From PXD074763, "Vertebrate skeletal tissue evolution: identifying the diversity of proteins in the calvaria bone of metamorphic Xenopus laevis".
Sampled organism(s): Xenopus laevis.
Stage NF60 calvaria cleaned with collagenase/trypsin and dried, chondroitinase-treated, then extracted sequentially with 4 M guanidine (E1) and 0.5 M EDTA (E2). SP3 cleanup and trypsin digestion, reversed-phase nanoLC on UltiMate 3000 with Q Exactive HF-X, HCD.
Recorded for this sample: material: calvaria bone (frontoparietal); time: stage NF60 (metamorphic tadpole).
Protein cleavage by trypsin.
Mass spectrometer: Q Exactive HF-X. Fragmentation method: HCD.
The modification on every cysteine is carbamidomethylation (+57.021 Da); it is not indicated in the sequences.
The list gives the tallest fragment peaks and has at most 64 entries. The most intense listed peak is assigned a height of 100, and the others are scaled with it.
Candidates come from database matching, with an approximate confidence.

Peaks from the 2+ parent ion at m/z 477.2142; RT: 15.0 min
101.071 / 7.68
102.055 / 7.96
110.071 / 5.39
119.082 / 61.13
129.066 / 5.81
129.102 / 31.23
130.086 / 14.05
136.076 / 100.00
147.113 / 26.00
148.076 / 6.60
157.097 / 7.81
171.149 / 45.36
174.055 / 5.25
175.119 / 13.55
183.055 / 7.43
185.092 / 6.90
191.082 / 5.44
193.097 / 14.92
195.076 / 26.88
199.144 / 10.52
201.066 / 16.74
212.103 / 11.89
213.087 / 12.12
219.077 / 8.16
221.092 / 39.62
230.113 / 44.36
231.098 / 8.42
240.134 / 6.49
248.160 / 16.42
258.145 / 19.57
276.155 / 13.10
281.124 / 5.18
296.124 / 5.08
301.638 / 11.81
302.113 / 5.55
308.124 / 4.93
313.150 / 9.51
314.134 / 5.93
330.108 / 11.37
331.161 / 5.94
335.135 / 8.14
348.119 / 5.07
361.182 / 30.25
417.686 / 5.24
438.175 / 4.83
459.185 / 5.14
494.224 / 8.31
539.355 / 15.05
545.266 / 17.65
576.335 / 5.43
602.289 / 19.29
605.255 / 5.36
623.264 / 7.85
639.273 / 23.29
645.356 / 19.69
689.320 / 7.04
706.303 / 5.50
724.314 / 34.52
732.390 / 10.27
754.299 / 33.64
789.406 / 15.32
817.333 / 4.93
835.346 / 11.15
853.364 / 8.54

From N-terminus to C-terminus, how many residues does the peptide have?
Its length is 7 residues.

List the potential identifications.
TQTEW[Dioxidation]EK (confidence 0.90)

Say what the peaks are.
230.11 b2
724.31 y5
129.10 y1-H2O
147.11 y1
258.15 y2-H2O
130.09 y1-NH3
276.16 y2
213.09 b2-NH3
212.10 b2-H2O
835.35 y6-NH3
313.15 b3-H2O
494.22 y3
102.06 Imm-E
623.26 y4
101.07 Imm-Q
331.16 b3
314.13 b3-NH3
706.30 y5-H2O
605.26 y4-H2O
417.69 y6-H2O++

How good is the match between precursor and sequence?
Error +0.1 ppm vs. calculated m/z 477.2142.

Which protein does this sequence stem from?
Dentin matrix acidic phosphoprotein 1 (LOC108706126, A0A8J0UA39), residues 120 to 126; it is shared, with other genes numbering 2.

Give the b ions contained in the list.
b2 and b3.